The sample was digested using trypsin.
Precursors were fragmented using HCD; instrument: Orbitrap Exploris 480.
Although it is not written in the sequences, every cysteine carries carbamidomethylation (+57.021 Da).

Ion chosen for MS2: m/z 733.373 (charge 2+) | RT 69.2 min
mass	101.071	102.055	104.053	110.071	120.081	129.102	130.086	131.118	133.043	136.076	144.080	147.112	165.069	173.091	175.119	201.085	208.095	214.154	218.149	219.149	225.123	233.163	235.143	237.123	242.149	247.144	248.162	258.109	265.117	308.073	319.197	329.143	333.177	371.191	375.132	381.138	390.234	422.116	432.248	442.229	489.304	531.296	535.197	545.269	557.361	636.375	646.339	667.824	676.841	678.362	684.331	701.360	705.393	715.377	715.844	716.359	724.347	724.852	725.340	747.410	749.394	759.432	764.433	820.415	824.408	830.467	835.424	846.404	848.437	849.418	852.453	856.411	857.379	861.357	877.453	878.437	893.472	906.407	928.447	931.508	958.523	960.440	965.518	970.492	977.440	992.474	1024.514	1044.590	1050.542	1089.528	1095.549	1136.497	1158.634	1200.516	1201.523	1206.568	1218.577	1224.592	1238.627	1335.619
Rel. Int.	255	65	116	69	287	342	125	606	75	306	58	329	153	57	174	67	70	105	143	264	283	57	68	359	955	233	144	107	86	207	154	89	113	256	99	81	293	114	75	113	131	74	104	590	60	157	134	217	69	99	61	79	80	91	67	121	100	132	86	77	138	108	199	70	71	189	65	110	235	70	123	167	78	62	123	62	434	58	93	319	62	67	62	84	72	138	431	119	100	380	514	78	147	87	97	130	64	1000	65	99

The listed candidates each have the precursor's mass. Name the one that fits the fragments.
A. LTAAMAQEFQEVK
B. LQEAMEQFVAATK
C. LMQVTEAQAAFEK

Candidate B: LQEAMEQFVAATK. Count of matched b and y ions: 2 for A, 16 for B and 2 for C.

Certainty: near certain
Annotated peaks: 1224.592 y11 | 242.149 b2 | 1095.549 y10 | 893.472 y8 | 1024.514 y9 | 129.102 y1-H2O | 147.112 y1 | 390.234 y4 | 120.081 immonium F | 225.123 b2-NH3 | 219.149 internal FV-CO | 371.191 b3 | 101.071 immonium Q | 247.144 internal FV | 667.824 y12-H2O^2+ | 764.433 y7 | 636.375 y6 | 319.197 y3 | 248.162 y2 | 724.852 precursor-NH3^2+ | 489.304 y5 | 130.086 y1-NH3 | 104.053 immonium M | 442.229 b4 | 258.109 internal QE | 214.154 a2 | 1335.619 y12-NH3 | 329.143 internal QEA | 747.410 y7-NH3 | 977.440 b8 | 201.085 internal EA | 102.055 immonium E | 1218.577 b11 | 173.091 internal AT